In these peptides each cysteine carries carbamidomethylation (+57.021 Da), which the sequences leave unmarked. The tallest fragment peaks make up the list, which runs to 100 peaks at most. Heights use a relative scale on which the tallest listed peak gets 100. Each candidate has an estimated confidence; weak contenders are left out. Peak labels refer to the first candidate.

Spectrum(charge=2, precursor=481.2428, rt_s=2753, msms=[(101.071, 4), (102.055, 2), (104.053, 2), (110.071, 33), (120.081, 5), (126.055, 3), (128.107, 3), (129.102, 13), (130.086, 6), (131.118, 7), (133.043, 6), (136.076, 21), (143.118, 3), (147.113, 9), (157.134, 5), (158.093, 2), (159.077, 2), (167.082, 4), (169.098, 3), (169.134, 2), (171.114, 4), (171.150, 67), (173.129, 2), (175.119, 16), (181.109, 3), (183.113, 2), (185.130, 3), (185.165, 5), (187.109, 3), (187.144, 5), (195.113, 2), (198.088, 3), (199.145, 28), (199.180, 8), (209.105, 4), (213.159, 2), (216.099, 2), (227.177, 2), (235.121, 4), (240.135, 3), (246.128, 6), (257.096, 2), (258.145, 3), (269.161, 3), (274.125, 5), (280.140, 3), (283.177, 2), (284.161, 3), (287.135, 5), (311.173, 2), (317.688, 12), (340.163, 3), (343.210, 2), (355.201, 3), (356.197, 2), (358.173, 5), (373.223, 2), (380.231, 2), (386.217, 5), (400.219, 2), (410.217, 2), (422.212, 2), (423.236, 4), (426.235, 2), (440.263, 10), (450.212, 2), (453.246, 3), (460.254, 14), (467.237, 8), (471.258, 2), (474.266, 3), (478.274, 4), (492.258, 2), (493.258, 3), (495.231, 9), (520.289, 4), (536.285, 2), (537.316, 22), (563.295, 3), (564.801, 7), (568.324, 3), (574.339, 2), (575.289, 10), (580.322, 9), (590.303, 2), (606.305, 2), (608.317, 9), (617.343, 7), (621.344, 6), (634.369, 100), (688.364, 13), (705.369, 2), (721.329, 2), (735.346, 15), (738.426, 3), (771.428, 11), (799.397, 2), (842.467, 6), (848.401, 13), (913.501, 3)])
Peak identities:
* 175.12 = y1
* 460.25 = y4
* 848.40 = y7
* 688.36 = y6
* 575.29 = y5
* 246.13 = a2
* 133.04 = immonium C(cam)
* 274.13 = b2
* 158.09 = y1-NH3
* 356.20 = y3-NH3
* 373.22 = y3
Candidate: ICLDSPTR
Match confidence: fairly high, 90%
Runners-up: -
Monoisotopic mass: 960.4699 Da
Precursor mass error: +1.2 ppm
Matched intensity: 13%
Bond coverage: 6 of 7
Neutral mass: 960.471 Da
Likely co-fragmented peptide: VVLGSAAAHPPPPAR, 3+, precursor 480.61. Ions: b2 199.15, y3 343.21, y4 440.26, y5 537.32, y6 634.37, y7 771.43, y8 842.47

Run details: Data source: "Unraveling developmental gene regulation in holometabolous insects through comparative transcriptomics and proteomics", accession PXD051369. Source organism: Bombyx mori. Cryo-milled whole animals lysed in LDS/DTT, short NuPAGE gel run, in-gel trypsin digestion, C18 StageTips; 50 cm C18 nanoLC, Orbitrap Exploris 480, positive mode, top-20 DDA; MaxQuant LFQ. Sample details: material: whole animal; time: pupa, day 3 post-pupation; stage: pupa. Proteins were proteolysed with trypsin. Instrument: Orbitrap Exploris 480 (fragmentation by HCD).